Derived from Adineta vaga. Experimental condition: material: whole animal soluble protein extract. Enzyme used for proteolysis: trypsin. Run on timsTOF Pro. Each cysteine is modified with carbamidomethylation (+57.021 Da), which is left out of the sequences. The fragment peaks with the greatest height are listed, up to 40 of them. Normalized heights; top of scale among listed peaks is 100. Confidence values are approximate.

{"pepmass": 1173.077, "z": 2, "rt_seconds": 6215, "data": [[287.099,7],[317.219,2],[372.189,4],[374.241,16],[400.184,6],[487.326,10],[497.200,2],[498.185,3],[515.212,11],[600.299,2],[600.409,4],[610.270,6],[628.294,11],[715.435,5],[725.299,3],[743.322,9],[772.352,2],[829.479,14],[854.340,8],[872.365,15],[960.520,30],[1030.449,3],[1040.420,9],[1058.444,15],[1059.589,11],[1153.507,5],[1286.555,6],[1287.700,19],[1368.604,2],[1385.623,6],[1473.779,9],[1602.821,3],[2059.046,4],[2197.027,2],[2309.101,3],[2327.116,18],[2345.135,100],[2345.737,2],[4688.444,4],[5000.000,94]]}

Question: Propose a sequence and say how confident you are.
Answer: DGNIDLDEWLDVMNDIIGGLK
Confidence: high, 99%

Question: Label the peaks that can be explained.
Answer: b3 287.099; y3 317.219; a4 372.189; y4 374.241; b4 400.184; y5 487.326; b5-H2O 497.200; b5-NH3 498.185; b5 515.212; a6 600.299; y6 600.409; b6 628.294; y7 715.435; b7 743.322; y8 829.479; b8 872.365; y9 960.520; a9 1030.449; b9 1058.444; y10 1059.589; b11 1286.555; y12 1287.700; b12-NH3 1368.604; b12 1385.623; y13 1473.779; y14 1602.821; y18 2059.046; parent 2345.135

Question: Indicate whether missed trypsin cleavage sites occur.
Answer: No.